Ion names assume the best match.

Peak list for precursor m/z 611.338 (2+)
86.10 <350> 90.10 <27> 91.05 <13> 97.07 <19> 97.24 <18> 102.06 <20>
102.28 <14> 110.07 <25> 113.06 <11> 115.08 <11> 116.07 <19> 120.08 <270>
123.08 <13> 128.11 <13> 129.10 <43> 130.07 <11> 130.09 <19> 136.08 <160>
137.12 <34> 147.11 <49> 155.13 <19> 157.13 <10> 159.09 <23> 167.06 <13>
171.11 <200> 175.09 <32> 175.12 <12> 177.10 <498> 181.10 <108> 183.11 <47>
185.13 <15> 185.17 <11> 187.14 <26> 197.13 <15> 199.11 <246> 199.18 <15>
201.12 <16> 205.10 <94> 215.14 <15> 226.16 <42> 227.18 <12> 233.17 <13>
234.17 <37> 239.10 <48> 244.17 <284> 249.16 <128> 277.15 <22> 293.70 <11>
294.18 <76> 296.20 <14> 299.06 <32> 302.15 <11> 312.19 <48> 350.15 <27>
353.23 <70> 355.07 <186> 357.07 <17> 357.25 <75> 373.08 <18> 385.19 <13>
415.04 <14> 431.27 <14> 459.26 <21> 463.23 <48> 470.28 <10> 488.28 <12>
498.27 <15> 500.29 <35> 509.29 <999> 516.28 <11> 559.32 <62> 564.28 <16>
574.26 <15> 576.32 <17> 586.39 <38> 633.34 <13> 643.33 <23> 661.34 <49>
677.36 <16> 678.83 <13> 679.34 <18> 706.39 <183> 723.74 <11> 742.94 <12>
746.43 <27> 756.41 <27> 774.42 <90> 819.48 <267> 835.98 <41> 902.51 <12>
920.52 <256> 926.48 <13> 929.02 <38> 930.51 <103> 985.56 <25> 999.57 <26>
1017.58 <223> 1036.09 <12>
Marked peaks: y1 +K at 147.11, y2 +P at 244.17, y3 +L at 357.25, y4 +W[Oxidation] at 559.32, y5 +F at 706.39, y6 +L at 819.48, y7 +T at 920.52, y8 +P at 1017.58, y8 2+ at 509.29, b2 +GF at 205.10, b3 +P at 302.15, b5 +TL at 516.28, y1-H2O at 129.10, y1-NH3 at 130.09, y2-H2O at 226.16, y7-H2O at 902.51, y8-H2O at 999.57, y8-H2O 2+ at 500.29, b4-H2O at 385.19, b5-H2O at 498.27, a2 at 177.10, a5 at 488.28, PT-CO internal at 171.11, PT-H2O internal at 181.10, TL-CO internal at 187.14, TL-H2O internal at 197.13, PT internal at 199.11, TL internal at 215.14, PTL-H2O internal at 294.18, PTL internal at 312.19, FW[Oxidation] internal at 350.15, FPTL internal at 459.26, LFW[Oxidation] internal at 463.23, TLFW[Oxidation] internal at 564.28, LFW[Oxidation]L internal at 576.32, PTLFW[Oxidation] internal at 661.34, PTLFW[Oxidation]L internal at 774.42, immonium L/I at 86.10, immonium F at 120.08, immonium W at 159.09
Possible peptides: {"GFPTLFW[Oxidation]LPK": "75%", "another sequence or form": "25%"}
Precursor neutral mass: 1220.661 Da

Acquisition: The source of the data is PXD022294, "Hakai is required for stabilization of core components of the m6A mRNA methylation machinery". The sample comes from Drosophila melanogaster. The sample: strain: S2R+; material: cells; silac mix: Hakai knockdown (heavy) vs lacZ control knockdown (light), forward. Digest: trypsin. Spectra were acquired by HCD fragmentation; the instrument was Q Exactive Plus.